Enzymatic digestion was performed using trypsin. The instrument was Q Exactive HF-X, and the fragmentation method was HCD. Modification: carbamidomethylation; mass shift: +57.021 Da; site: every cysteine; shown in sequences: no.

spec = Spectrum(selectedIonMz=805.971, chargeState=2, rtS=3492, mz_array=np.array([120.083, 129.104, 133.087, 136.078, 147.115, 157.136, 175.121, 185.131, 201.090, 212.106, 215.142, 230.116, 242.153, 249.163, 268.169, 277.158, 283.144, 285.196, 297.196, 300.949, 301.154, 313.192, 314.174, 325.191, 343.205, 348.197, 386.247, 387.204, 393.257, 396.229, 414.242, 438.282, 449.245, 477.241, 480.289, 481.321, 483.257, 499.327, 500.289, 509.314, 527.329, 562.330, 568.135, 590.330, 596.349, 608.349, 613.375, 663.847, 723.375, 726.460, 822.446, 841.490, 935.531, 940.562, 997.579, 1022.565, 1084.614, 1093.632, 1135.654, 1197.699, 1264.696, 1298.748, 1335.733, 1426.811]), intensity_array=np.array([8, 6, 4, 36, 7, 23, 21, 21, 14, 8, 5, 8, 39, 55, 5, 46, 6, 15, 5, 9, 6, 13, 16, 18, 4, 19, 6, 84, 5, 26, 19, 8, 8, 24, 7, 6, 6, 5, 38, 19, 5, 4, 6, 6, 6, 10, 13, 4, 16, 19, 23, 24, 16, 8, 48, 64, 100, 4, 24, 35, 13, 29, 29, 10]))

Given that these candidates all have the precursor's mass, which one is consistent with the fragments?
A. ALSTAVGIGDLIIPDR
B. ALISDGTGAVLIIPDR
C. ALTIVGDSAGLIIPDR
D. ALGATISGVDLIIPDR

Choose D, ALGATISGVDLIIPDR.

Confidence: confident, 99%
Fragment ions:
m/z 157.14: a2
m/z 175.12: y1
m/z 185.13: b2
m/z 212.11: GAT-H2O internal
m/z 215.14: TI internal
m/z 230.12: GAT internal
m/z 242.15: b3
m/z 285.20: a4
m/z 313.19: b4
m/z 343.21: LGAT internal
m/z 386.25: a5
m/z 387.20: y3
m/z 396.23: b5-H2O
m/z 414.24: b5
m/z 499.33: a6
m/z 500.29: y4
m/z 509.31: b6-H2O
m/z 527.33: b6
m/z 596.35: b7-H2O
m/z 613.38: y5
m/z 726.46: y6
m/z 841.49: y7
m/z 940.56: y8
m/z 997.58: y9
m/z 1084.61: y10
m/z 1093.63: b12-H2O
m/z 1197.70: y11
m/z 1298.75: y12
m/z 1426.81: y14
Likely also present: YLAEISLVDQSFVK, 2+, precursor 806.45. Ions: y1 147.12, b2 277.16, b3 348.20, y3 393.26, b4 477.24, y4 480.29, b5 590.33, y5 608.35, y6 723.38, y7 822.45, y8 935.53, y9 1022.57, y10 1135.65, y11 1264.70, y12 1335.73